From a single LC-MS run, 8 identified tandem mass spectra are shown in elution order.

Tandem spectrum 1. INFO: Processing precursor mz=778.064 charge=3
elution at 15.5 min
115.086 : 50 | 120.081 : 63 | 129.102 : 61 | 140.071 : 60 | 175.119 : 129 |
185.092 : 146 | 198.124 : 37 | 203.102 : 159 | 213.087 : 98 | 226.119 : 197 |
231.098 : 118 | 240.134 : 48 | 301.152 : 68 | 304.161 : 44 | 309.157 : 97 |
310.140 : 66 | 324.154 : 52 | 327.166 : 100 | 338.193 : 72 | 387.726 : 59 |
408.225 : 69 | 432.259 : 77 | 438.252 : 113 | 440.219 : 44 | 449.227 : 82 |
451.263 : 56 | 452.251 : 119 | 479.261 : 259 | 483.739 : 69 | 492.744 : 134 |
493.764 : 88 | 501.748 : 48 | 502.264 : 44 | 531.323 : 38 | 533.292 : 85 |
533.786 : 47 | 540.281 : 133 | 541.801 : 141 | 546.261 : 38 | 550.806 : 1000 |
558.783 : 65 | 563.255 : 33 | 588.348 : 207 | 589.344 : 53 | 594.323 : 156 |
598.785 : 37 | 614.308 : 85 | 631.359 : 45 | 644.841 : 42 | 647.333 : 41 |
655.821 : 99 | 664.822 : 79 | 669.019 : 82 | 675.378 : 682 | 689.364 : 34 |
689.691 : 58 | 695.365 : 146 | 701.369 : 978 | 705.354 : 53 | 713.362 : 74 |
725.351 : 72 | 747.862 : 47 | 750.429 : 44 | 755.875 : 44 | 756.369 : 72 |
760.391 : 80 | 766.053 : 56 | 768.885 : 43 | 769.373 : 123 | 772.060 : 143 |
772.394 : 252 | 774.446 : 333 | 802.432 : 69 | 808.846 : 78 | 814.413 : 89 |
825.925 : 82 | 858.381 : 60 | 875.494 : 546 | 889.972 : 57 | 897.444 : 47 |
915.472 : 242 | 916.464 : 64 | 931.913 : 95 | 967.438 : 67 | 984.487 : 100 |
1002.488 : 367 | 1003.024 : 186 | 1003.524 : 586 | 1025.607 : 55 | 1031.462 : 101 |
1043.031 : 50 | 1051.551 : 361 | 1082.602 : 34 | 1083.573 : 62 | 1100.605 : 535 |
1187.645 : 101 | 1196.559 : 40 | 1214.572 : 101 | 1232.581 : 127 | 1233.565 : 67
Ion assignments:
175.119,y1
304.161,y2
432.259,y3
531.323,y4
588.348,y5
675.378,y6
338.193,y6(2+)
774.446,y7
387.726,y7(2+)
875.494,y8
438.252,y8(2+)
1100.605,y10
550.806,y10(2+)
1187.645,y11
594.323,y11(2+)
644.841,y12(2+)
695.365,y13(2+)
825.925,y16(2+)
889.972,y17(2+)
1003.024,y19(2+)
669.019,y19(3+)
1051.551,y20(2+)
701.369,y20(3+)
231.098,b2
1232.581,b12
493.764,y9-NH3(2+)
1082.602,y10-H2O
1083.573,y10-NH3
541.801,y10-H2O(2+)
760.391,y14-NH3(2+)
1043.031,y20-NH3(2+)
213.087,b2-H2O
310.140,b3-H2O
1214.572,b12-H2O
203.102,a2
772.060,prec-H2O(3+)
772.394,prec-NH3(3+)
185.092,internal SP
198.124,internal PQ-CO
226.119,internal PQ
309.157,internal PQT-H2O
324.154,internal PPE
327.166,internal PQT
452.251,internal PPEK
120.081,immonium F
Hits: {"ETPPEKGGFTTSPQTVSGVKER": 0.99}
Explained intensity: 64%
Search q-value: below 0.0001

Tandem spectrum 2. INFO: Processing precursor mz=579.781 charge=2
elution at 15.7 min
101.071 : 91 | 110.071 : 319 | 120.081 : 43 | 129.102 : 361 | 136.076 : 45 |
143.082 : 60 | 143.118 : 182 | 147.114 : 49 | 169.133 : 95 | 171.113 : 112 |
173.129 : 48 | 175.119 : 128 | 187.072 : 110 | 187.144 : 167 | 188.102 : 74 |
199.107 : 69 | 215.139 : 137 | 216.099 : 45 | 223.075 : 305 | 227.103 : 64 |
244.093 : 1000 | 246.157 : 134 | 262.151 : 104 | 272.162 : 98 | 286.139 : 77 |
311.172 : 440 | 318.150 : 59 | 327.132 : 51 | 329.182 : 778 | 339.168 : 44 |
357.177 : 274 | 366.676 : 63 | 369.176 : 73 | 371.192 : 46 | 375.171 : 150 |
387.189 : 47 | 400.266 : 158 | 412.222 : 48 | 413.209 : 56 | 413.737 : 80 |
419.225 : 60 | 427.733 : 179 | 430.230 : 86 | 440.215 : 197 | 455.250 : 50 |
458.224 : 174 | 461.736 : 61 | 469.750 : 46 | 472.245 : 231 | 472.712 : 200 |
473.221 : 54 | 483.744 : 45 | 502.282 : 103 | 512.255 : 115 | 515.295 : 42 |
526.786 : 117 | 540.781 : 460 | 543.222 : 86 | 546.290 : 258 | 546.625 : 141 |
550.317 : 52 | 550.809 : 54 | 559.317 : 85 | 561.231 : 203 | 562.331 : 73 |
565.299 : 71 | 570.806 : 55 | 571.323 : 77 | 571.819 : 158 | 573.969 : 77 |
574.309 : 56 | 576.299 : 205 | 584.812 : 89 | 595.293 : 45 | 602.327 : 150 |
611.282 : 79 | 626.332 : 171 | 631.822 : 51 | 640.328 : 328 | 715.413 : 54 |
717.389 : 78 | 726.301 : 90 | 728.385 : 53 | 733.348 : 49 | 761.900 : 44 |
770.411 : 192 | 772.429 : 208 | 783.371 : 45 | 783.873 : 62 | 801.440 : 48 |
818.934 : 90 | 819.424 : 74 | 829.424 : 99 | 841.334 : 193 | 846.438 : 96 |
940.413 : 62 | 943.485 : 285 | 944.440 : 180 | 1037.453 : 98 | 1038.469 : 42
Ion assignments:
175.119,y1
262.151,y2
366.676,y6(2+)
472.712,y8(2+)
215.139,b2
187.144,a2
110.071,immonium H
120.081,immonium F
Hits: {"TIPDHFADSR": 0.90}
Explained intensity: 9%
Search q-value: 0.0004

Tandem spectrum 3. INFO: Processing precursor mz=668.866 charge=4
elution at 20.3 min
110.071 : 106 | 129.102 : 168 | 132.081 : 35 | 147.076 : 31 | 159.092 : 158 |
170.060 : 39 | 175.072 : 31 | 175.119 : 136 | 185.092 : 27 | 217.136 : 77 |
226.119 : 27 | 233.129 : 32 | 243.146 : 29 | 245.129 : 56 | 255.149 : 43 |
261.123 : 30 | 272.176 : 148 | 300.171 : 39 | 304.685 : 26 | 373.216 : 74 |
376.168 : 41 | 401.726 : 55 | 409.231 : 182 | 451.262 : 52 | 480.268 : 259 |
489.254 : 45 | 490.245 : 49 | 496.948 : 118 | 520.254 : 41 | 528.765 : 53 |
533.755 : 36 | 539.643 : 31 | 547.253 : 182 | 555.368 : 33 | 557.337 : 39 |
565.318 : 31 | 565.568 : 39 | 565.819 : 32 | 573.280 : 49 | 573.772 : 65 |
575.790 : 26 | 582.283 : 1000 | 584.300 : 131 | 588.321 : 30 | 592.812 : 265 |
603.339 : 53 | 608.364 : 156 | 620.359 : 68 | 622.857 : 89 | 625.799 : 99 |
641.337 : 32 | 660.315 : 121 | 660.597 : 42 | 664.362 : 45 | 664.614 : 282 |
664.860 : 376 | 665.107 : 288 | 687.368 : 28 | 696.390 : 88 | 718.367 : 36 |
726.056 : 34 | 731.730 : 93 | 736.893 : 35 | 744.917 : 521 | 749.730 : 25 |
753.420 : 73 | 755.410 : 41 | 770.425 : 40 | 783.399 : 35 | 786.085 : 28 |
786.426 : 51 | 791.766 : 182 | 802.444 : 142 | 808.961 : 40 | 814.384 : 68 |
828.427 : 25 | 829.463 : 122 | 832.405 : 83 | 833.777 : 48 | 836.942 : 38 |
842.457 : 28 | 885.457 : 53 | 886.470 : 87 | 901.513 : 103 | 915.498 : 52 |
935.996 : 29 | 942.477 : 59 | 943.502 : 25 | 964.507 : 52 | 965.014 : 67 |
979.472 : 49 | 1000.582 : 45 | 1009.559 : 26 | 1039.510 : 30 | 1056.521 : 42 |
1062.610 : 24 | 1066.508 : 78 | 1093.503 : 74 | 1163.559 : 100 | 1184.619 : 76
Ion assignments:
175.119,y1
409.231,y3
480.268,y4
608.364,y5
304.685,y5(2+)
373.216,y6(2+)
802.444,y7
401.726,y7(2+)
901.513,y8
451.262,y8(2+)
1000.582,y9
557.337,y10(2+)
622.857,y11(2+)
696.390,y12(2+)
744.917,y13(2+)
496.948,y13(3+)
808.961,y14(2+)
539.643,y14(3+)
620.359,y16(3+)
753.420,y19(3+)
565.318,y19(4+)
791.766,y20(3+)
829.463,y21(3+)
300.171,b2
814.384,b6
942.477,b7
1056.521,b8
528.765,b8(2+)
1184.619,b9
592.812,b9(2+)
641.337,b10(2+)
836.942,b13(2+)
886.470,b14(2+)
935.996,b15(2+)
964.507,b16(2+)
731.730,b18(3+)
755.410,b19(3+)
520.254,b8-NH3(2+)
584.300,b9-NH3(2+)
828.427,b13-NH3(2+)
272.176,a2
664.362,prec-H2O(4+)
664.614,prec-NH3(4+)
217.136,internal PF-CO
243.146,internal KN
245.129,internal PF
376.168,internal PFM
489.254,internal PFML
588.321,internal PFMLV
110.071,immonium H
159.092,immonium W
565.568,y19(4+) iso1
565.819,y19(4+) iso2
664.860,prec-NH3(4+) iso1
665.107,prec-NH3(4+) iso2
965.014,b16(2+) iso1
Hits: {"WLDQRDKNKPFMLVVGHKAPHR": 0.99}
Explained intensity: 64%
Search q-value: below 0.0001

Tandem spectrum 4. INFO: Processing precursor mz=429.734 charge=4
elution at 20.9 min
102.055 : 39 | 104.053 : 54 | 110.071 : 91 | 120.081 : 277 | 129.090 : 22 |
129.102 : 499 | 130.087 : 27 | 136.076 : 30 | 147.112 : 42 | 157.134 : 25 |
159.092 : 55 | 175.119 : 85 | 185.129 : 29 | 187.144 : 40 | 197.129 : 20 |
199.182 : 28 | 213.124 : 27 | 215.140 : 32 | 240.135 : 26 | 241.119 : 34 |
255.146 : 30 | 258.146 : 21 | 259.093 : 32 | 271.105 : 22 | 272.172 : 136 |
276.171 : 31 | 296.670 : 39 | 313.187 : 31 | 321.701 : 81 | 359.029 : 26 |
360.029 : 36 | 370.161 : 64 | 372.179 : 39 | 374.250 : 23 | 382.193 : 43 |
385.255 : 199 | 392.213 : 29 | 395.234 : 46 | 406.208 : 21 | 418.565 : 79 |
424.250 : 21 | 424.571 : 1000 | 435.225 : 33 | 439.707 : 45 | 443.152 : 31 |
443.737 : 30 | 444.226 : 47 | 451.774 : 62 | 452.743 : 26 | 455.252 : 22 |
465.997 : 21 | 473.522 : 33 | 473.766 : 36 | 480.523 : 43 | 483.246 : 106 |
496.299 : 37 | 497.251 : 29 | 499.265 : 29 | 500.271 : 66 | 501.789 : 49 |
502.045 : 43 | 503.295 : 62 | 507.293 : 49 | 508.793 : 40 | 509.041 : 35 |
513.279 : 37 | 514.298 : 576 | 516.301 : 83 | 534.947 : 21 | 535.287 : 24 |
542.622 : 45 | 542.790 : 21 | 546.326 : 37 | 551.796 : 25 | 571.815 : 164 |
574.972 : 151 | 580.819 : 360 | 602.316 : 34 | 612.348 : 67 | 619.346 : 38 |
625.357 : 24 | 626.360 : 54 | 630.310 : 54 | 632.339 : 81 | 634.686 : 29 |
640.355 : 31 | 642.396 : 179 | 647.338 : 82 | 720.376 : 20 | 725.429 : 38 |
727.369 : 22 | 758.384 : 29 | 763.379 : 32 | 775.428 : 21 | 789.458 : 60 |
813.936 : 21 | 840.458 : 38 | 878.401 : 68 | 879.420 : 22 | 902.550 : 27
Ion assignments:
147.112,y1
374.250,y3
503.295,y4
632.339,y5
763.379,y6
382.193,y6(2+)
878.401,y7
439.707,y7(2+)
497.251,y12(3+)
534.947,y13(3+)
626.360,b5
725.429,b6
542.790,b9(2+)
129.102,y1-H2O
130.087,y1-NH3
199.182,a2
102.055,immonium E
104.053,immonium M
Hits: {"IIRENVLDMEEARK": 0.90}
Explained intensity: 17%
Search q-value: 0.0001

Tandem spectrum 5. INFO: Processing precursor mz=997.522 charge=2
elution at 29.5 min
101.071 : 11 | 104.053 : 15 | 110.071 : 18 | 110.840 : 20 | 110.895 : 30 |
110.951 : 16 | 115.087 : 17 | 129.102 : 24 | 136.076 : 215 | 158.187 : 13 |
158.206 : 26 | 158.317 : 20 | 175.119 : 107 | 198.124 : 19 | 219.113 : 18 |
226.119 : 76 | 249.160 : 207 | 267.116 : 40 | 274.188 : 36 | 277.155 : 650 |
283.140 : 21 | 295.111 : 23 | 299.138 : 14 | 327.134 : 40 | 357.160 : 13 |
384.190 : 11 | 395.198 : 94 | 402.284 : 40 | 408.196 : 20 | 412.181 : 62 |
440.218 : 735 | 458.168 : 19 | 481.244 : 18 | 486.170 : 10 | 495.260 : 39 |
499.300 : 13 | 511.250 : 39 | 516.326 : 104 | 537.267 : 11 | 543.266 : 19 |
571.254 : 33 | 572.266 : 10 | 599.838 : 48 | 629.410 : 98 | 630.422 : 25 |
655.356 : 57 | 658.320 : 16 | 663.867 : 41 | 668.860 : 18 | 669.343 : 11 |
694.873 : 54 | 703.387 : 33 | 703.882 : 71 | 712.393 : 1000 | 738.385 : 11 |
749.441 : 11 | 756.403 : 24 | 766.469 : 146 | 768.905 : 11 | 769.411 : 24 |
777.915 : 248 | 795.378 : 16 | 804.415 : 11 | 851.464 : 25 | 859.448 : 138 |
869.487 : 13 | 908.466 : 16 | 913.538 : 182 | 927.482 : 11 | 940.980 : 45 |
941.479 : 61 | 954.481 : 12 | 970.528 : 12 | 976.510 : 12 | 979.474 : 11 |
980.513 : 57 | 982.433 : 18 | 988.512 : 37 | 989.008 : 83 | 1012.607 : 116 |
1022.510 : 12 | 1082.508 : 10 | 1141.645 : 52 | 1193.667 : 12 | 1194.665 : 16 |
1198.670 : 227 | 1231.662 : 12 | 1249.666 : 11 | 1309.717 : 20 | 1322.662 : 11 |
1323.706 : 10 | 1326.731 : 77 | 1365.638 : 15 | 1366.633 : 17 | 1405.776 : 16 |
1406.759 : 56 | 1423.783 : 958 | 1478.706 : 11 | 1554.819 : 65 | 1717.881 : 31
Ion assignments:
175.119,y1
274.188,y2
402.284,y3
516.326,y4
629.410,y5
766.469,y6
913.538,y7
1012.607,y8
1141.645,y9
1198.670,y10
599.838,y10(2+)
1326.731,y11
663.867,y11(2+)
1423.783,y12
712.393,y12(2+)
1554.819,y13
777.915,y13(2+)
1717.881,y14
859.448,y14(2+)
940.980,y15(2+)
277.155,b2
440.218,b3
571.254,b4
982.433,b8
1365.638,b11
1478.706,b12
499.300,y4-NH3
749.441,y6-NH3
655.356,y11-NH3(2+)
1405.776,y12-H2O
1406.759,y12-NH3
703.387,y12-H2O(2+)
703.882,y12-NH3(2+)
768.905,y13-H2O(2+)
249.160,a2
543.266,a4
988.512,prec-H2O(2+)
989.008,prec-NH3(2+)
198.124,internal PQ-CO
226.119,internal PQ
267.116,internal YM-CO
283.140,internal PQG
295.111,internal YM
299.138,internal YY-CO
327.134,internal YY
357.160,internal MPQ
412.181,internal PQGE
511.250,internal PQGEV
658.320,internal PQGEVF
101.071,immonium Q
104.053,immonium M
110.071,immonium H
136.076,immonium Y
941.479,y15(2+) iso1
1366.633,b11 iso1
Hits: {"LYYMPQGEVFHLNKVR": 0.99}
Explained intensity: 88%
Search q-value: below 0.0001

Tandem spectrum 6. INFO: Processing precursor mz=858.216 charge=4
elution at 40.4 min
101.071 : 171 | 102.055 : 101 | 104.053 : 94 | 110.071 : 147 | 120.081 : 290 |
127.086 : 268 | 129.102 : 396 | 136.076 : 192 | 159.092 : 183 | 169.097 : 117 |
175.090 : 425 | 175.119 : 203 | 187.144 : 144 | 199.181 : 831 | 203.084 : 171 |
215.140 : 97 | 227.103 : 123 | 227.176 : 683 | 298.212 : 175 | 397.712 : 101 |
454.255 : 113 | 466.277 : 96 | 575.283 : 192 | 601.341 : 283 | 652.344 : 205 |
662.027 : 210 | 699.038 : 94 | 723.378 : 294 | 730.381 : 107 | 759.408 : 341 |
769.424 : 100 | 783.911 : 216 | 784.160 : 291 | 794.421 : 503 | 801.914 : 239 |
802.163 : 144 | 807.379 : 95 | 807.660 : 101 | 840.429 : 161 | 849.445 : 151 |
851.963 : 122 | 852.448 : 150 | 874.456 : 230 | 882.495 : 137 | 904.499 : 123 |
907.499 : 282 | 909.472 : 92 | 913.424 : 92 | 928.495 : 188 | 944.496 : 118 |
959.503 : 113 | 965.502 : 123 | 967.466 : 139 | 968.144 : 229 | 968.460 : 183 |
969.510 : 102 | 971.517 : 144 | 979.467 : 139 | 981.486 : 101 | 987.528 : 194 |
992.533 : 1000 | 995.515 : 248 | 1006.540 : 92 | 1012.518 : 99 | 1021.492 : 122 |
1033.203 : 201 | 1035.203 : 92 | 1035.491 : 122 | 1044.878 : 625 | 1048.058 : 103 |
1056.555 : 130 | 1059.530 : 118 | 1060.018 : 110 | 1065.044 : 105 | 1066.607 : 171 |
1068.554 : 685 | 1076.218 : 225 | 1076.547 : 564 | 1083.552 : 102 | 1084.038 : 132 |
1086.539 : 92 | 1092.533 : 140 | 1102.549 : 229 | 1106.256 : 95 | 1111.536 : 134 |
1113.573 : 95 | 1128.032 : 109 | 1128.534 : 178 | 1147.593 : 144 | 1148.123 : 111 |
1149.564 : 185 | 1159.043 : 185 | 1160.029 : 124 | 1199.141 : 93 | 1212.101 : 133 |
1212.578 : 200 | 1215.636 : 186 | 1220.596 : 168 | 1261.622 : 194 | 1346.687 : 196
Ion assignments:
175.119,y1
601.341,y5
759.408,y7
987.528,y9
1102.549,y10
1215.636,y11
1346.687,y12
730.381,y13(2+)
794.421,y14(2+)
992.533,y18(2+)
662.027,y18(3+)
1056.555,y19(2+)
1199.141,y22(2+)
969.510,y27(3+)
1012.518,y28(3+)
1044.878,y29(3+)
783.911,y29(4+)
1068.554,y30(3+)
1106.256,y31(3+)
227.176,b2
298.212,b3
1048.058,y19-NH3(2+)
1086.539,b11-H2O
199.181,a2
101.071,immonium Q
102.055,immonium E
104.053,immonium M
110.071,immonium H
784.160,y29(4+) iso1
Hits: {"IIAPEISGHDATLQPAIDKIMIDLDGTPNKSR": 0.90}
Explained intensity: 41%
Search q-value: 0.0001

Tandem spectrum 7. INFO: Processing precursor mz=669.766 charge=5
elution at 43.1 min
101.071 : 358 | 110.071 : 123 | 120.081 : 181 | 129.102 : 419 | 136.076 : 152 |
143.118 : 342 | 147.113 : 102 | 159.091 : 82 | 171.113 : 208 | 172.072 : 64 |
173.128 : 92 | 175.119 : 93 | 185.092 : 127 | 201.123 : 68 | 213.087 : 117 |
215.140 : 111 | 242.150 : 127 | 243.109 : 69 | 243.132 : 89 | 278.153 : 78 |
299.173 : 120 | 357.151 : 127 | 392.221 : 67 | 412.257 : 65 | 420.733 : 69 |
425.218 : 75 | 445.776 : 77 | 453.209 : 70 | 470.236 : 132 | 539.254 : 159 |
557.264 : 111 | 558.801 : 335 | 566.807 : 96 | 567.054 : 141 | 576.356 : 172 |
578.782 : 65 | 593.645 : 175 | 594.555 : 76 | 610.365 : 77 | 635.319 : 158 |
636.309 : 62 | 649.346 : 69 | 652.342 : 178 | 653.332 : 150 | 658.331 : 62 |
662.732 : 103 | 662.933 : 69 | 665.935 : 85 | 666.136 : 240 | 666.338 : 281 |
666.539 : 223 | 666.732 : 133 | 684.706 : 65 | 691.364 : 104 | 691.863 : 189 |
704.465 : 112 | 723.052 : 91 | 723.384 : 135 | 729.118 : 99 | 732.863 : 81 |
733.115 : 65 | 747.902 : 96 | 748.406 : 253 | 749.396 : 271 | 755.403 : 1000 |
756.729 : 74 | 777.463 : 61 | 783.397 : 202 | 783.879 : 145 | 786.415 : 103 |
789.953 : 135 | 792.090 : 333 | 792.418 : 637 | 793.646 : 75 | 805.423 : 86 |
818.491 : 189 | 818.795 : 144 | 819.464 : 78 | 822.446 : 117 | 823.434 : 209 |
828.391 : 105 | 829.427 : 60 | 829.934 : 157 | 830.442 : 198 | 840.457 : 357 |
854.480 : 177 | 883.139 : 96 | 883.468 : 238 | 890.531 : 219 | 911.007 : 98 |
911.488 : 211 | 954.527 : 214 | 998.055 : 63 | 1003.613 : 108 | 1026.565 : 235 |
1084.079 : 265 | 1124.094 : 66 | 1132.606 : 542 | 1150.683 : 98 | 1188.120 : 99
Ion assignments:
147.113,y1
278.153,y2
576.356,y5
890.531,y7
1003.613,y8
1150.683,y9
789.953,y12(2+)
854.480,y13(2+)
911.007,y14(2+)
954.527,y15(2+)
998.055,y16(2+)
1026.565,y17(2+)
684.706,y17(3+)
1084.079,y18(2+)
723.052,y18(3+)
1132.606,y19(2+)
755.403,y19(3+)
172.072,b2
243.109,b3
357.151,b4
470.236,b5
557.264,b6
840.457,b9
129.102,y1-H2O
1124.094,y19-NH3(2+)
1188.120,y20-NH3(2+)
453.209,b5-NH3
539.254,b6-H2O
652.342,b7-H2O
653.332,b7-NH3
822.446,b9-H2O
823.434,b9-NH3
299.173,internal ANI
412.257,internal LGIQ
101.071,immonium Q
120.081,immonium F
159.091,immonium W
723.384,y18(3+) iso1
Hits: {"NGANISLLGIQPDGSSIEWNKFIWKGLKMK": 0.99}
Explained intensity: 44%
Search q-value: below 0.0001

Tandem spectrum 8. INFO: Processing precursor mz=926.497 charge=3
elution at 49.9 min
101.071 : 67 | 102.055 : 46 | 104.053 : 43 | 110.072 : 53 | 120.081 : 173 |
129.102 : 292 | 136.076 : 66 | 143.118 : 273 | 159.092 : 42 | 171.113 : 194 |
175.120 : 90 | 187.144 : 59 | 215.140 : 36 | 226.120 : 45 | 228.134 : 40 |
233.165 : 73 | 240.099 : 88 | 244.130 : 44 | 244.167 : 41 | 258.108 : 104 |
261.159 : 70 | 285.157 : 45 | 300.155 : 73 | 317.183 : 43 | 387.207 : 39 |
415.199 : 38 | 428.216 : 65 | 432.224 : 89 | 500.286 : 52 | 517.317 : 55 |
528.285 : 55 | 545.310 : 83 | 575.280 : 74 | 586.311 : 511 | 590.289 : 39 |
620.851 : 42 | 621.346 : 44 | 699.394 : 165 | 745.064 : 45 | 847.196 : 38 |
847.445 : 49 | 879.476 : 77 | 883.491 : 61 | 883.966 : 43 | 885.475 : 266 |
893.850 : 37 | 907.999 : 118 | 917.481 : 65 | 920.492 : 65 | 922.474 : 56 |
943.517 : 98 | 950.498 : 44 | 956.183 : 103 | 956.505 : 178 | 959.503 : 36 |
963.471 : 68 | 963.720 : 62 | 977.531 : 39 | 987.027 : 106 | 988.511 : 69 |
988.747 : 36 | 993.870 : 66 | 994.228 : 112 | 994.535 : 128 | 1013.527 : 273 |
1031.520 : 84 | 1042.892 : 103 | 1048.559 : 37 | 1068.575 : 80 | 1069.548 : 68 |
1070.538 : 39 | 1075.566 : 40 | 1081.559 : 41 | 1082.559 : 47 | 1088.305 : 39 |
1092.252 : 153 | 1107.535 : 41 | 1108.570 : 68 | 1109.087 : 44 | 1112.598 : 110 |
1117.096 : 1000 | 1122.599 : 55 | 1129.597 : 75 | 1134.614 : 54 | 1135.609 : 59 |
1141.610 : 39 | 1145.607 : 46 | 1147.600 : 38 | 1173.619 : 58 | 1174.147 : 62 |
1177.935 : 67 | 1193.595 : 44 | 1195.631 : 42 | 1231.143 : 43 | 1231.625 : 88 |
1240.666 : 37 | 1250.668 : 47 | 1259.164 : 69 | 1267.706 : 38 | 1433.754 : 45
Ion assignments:
175.120,y1
879.476,y16(2+)
907.999,y17(2+)
943.517,y18(2+)
987.027,y19(2+)
1068.575,y20(2+)
1117.096,y21(2+)
1173.619,y22(2+)
1259.164,y24(2+)
261.159,b2
432.224,b4
545.310,b5
1109.087,b21(2+)
883.491,y8-H2O
1108.570,y21-NH3(2+)
1250.668,y24-NH3(2+)
415.199,b4-NH3
528.285,b5-NH3
233.165,a2
517.317,a5
920.492,prec-H2O(3+)
285.157,internal LGN
300.155,internal AVE
101.071,immonium Q
102.055,immonium E
120.081,immonium F
136.076,immonium Y
Hits: {"FLGNLPYSAGGAILQNFLSRPSAVER": 0.90}
Explained intensity: 33%
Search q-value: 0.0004

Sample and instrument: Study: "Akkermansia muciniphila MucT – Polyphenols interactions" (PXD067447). The sample derives from Akkermansia muciniphila ATCC BAA-835. Conditions of this sample: strain: MucT (ATCC BAA-835); material: cells; medium: basal medium; treatment: vehicle control; time: 21 h. Proteins were subjected to digestion with trypsin. How were the spectra acquired? On Orbitrap Exploris 480, using HCD.